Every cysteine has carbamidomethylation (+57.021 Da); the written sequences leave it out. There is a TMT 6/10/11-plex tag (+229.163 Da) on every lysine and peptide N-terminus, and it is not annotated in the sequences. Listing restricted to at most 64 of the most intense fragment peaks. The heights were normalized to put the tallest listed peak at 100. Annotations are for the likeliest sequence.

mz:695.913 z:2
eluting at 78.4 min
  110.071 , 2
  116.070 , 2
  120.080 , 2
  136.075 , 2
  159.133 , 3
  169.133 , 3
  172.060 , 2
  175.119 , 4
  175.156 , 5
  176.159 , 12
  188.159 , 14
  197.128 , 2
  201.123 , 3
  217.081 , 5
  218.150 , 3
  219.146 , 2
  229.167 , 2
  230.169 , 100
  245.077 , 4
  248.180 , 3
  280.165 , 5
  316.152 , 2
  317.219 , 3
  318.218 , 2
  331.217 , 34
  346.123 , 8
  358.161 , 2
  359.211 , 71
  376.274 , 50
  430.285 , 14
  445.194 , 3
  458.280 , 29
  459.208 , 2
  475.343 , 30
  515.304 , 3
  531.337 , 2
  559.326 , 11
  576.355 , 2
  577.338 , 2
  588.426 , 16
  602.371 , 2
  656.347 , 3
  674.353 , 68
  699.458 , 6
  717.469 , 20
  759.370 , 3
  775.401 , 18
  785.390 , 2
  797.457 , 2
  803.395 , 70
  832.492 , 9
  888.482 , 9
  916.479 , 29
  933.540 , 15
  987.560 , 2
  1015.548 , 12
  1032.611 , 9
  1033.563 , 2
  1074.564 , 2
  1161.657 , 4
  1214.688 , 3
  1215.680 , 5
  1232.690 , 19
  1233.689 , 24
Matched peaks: y1 (376.274), y2 (475.343), y3 (588.426), y4 (717.469), y5 (832.492), y6 (933.540), y7 (1032.611), b1 (359.211), b2 (458.280), b3 (559.326), b4 (674.353), b5 (803.395), b6 (916.479), b7 (1015.548), y4-H2O (699.458), b4-H2O (656.347), b5-H2O (785.390), a1 (331.217), a2 (430.285), a3 (531.337), a5 (775.401), a6 (888.482), int. VT (201.123), int. TD (217.081), int. DE (245.077), int. VTD (316.152), int. TDE (346.123), int. DEI (358.161), int. VTDE (445.194), int. TDEI (459.208), tag ion (230.169)
Peptide: EVTDEIVK, probability 99%
PTMs: only the fixed ones
Calculated mass: 1389.8121 Da
Bonds covered: 7 of 7
Precursor neutral mass: 1389.811 Da

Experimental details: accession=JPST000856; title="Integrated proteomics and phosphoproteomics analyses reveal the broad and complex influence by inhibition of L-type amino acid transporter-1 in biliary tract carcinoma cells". The sample originates from Homo sapiens. Sample details: strain: KKU-100; material: biliary tract cancer cells; extract: whole proteome. The digestion used trypsin. The measurements were made on Q Exactive.